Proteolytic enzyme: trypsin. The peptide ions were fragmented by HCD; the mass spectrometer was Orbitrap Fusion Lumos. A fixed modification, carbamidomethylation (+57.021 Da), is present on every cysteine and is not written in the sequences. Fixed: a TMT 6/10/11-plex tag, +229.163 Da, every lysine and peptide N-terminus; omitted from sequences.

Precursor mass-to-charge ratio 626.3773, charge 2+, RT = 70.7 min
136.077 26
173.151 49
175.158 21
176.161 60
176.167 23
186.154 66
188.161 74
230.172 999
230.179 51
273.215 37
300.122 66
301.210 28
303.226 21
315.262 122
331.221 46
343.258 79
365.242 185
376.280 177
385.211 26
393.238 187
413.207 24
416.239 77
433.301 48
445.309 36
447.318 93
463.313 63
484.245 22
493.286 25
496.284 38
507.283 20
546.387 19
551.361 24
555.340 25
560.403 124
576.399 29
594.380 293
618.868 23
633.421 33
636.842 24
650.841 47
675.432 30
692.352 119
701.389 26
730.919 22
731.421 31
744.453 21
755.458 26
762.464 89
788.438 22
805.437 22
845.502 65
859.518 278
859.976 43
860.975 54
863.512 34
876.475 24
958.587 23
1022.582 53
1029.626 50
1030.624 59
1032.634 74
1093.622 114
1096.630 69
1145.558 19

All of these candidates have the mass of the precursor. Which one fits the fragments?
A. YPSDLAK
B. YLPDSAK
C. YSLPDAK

A; YPSDLAK.

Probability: 99%
Annotated peaks: 136.077 = imm. Y | 230.172 = whole tag | 300.122 = internal PSD | 365.242 = a1+ | 376.280 = y1+ | 393.238 = b1+ | 413.207 = internal PSDL | 447.318 = y2+ | 484.245 = internal PSDLA | 560.403 = y3+ | 675.432 = y4+ | 692.352 = b4+ | 744.453 = y5-H2O+ | 762.464 = y5+ | 805.437 = b5+ | 859.518 = y6+ | 876.475 = b6+